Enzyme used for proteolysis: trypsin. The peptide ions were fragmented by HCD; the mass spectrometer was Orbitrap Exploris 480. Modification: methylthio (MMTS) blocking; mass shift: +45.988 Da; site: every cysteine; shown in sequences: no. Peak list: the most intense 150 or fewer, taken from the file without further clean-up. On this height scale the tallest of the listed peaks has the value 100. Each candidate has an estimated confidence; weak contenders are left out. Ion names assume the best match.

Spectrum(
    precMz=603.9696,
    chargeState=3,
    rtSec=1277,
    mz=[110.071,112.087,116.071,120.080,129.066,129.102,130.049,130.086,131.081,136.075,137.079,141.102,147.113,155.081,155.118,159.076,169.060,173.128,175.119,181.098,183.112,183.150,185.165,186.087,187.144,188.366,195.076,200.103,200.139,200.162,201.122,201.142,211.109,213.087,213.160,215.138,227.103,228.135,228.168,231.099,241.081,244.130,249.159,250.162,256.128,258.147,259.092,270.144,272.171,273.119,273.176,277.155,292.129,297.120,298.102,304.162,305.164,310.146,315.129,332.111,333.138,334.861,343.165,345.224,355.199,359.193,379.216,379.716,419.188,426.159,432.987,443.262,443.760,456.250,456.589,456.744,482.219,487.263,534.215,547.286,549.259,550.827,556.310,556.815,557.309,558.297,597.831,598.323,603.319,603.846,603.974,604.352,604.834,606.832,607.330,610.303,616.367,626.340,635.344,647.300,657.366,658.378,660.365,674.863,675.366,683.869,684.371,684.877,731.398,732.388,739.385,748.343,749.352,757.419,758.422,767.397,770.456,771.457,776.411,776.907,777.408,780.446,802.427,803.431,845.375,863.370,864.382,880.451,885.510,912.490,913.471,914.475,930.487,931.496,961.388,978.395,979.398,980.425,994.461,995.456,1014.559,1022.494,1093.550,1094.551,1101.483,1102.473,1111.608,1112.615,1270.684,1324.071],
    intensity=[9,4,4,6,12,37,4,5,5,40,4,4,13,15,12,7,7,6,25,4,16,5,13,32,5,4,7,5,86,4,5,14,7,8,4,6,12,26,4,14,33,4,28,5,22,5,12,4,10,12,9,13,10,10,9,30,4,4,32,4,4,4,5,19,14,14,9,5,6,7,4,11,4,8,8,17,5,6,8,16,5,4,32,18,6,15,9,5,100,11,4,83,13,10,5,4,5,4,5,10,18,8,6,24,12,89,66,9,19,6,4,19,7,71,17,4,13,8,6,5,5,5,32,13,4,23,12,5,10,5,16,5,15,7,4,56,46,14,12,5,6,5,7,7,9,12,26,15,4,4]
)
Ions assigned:
y(1) +R	175.119
y(3) +LG	345.224
y(5) +SD	547.286
y(6) +L	660.365
y(7) +P	757.419
y(7)++	379.216
y(8) +K	885.510
y(8)++	443.262
y(9) +E	1014.559
y(10) +P	1111.608
y(10)++	556.310
y(11)++ +T	606.832
y(12)++ +G	635.344
y(13)++ +P	683.869
y(15)++ +GQ	776.411
b(2) +EE	259.092
y(11)-H2O++	597.831
y(11)-NH3++	598.323
y(12)-H2O++	626.340
y(13)-H2O++	674.863
y(14)-NH3++	739.385
y(15)-H2O++	767.397
b(2)-H2O	241.081
b(3)-H2O	298.102
b(4)-H2O	426.159
a(2)	231.099
prec+++	603.974
int(PGT)	256.128
int(EGQ-H2O)	297.120
int(EGQ)	315.129
int(PEK)	355.199
imm R-NH3	112.087
y(7)++ 13C	379.716
y(8)++ 13C	443.760
y(10)++ 13C	556.815
y(11)++ 13C	607.330
y(13)-H2O++ 13C	675.366
y(13)++ 13C	684.371
y(13)++ 13C2	684.877
y(7) 13C	758.422
y(15)++ 13C	776.907
y(15)++ 13C2	777.408
y(10) 13C	1112.615
Candidate sequences:
* EEGQPGTPEKPLSDLGR | near certain
Share of listed intensity explained: 34%
Residues the ladder does not order: G3-Q4, S13-D14, L15-G16
Apparently also in the isolation window: NLDDTIDDER, charge 2, m/z 603.27; its peaks: b(2) 228.135, y(2) 304.162, y(3) 419.188, y(4) 534.215, y(5) 647.300, y(6) 748.343, y(7) 863.370, y(8) 978.395